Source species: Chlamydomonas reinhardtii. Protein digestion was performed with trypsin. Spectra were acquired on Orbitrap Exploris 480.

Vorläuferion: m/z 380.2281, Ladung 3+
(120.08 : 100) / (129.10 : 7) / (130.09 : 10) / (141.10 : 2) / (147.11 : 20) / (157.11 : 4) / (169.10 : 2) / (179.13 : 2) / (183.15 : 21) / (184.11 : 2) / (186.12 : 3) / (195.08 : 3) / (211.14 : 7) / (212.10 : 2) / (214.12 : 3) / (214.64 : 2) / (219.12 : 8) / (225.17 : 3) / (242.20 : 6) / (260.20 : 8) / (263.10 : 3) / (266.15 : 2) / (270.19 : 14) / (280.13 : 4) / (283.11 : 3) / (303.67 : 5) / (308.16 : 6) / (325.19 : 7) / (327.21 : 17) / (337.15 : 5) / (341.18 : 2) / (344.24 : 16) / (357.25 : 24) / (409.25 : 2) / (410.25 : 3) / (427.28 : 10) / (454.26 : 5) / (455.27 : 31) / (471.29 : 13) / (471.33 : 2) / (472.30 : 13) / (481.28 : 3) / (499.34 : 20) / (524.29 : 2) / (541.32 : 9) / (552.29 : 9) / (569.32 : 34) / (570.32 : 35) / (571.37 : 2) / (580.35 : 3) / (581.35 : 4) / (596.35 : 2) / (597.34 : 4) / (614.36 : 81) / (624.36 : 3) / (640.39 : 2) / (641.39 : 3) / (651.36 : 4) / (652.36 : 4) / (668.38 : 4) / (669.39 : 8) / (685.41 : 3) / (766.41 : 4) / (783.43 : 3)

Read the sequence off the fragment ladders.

The neutral mass calculated from the precursor m/z 380.2281 and charge 3+ is 1137.662 Da.

With water plus a proton (19.018) as the starting point, the y ladder from the C-terminus reads:
y1 147.11: +128.09 = K
y2 260.20: +113.09 = L/I
y3 357.25: +97.05 = P
y4 471.29: +114.04 = N
Intact peptide (MH+) less the final y ion: 667.38 = a gap, not read here

b ladder from the N-terminus, baseline proton = 1.007:
b2 270.19: +269.18 = possibly L/I + R
b3 327.21: +57.02 = G
b4 455.27: +128.06 = Q
b5 569.32: +114.05 = N
b6 668.38: +99.06 = V

Partial sequence: {269.18}GQNVNPLK. L is written for L/I.

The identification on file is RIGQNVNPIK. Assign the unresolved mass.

Gap 269.18 -> RI (269.185)
Calculated mass 1137.662 Da; observed 1137.662 Da.

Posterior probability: 0.99
Fragment matches: 129.10 = y1-H2O, 130.09 = y1-NH3, 147.11 = y1, 179.13 = y3^2, 242.20 = a2, 260.20 = y2, 270.19 = b2, 325.19 = internal-NPI, 327.21 = b3, 357.25 = y3, 427.28 = a4, 454.26 = y4-NH3, 455.27 = b4, 471.29 = y4, 541.32 = a5, 552.29 = b5-NH3, 569.32 = b5, 640.39 = a6, 651.36 = b6-NH3, 668.38 = b6